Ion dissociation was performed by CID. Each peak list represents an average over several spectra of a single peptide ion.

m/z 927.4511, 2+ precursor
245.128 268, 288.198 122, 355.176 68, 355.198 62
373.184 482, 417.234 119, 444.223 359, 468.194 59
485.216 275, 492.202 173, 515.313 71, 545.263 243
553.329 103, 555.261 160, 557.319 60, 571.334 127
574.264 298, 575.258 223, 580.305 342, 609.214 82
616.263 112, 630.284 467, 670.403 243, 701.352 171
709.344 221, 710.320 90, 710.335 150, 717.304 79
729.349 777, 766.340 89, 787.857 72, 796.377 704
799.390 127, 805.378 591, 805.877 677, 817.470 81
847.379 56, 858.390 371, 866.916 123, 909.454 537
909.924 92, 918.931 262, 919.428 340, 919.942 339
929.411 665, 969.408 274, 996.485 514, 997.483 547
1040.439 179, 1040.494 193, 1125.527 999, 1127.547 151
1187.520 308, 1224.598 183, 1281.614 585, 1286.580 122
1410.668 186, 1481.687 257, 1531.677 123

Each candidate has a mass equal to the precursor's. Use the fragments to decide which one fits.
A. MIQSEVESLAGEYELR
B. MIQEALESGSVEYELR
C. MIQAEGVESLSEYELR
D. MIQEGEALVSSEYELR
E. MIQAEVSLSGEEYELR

Select C (MIQAEGVESLSEYELR). The counts of b and y ions that match are 8 for A, 9 for B, 19 for C, 9 for D and 11 for E.

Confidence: almost certain, 99%
Assignments: b2 (245.128) | y2 (288.198) | b3-H2O (355.176) | b3 (373.184) | y3 (417.234) | b4 (444.223) | b5-H2O (555.261) | y4 (580.305) | b6 (630.284) | a7 (701.352) | y5 (709.344) | b7 (729.349) | y6 (796.377) | y14++ (805.378) | y14++ iso1 (805.877) | b8 (858.390) | y7 (909.454) | precursor-NH3++ (918.931) | precursor-NH3++ iso1 (919.428) | precursor-NH3++ iso2 (919.942) | y8 (996.485) | y8 iso1 (997.483) | b10-H2O (1040.494) | y9 (1125.527) | y10 (1224.598) | y11 (1281.614) | y12 (1410.668) | y13 (1481.687)